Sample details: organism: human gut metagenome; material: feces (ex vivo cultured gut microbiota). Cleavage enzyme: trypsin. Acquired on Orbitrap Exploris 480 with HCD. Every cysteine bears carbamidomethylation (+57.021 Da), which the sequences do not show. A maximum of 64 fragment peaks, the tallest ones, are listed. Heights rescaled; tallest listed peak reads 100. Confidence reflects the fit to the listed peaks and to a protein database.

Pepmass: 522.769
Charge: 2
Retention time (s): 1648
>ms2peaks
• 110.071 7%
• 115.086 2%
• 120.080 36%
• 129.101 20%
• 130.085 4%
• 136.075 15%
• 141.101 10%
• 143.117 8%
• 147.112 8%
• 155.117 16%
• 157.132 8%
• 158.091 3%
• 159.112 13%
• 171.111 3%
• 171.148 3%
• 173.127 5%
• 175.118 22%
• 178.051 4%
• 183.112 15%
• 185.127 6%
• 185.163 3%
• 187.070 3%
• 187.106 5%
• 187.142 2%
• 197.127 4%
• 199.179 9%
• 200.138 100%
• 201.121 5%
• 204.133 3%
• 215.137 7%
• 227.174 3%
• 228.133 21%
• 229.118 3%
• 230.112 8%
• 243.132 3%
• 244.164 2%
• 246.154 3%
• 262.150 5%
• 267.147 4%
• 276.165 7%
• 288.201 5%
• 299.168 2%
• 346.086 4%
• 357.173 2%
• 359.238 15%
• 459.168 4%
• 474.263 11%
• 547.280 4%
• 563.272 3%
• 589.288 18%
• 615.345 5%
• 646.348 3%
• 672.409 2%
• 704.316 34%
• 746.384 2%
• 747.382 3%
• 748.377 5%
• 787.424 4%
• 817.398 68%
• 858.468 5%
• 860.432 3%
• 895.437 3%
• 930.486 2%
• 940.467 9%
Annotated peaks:
- 175.118: y1
- 246.154: y2
- 359.238: y3
- 474.263: y4
- 589.288: y5
- 704.316: y6
- 817.398: y7
- 930.486: y8
- 228.133: b2
- 158.091: y1-17
- 200.138: a2
- 157.132: internal LA-28
- 185.127: internal LA
- 199.179: internal II-28
- 201.121: internal ID-28
- 227.174: internal II
- 229.118: internal ID
- 346.086: internal DDD
- 459.168: internal IDDD
Assignment: NIIDDDLAR
Confidence: 0.99
Bonds covered: 8 of 8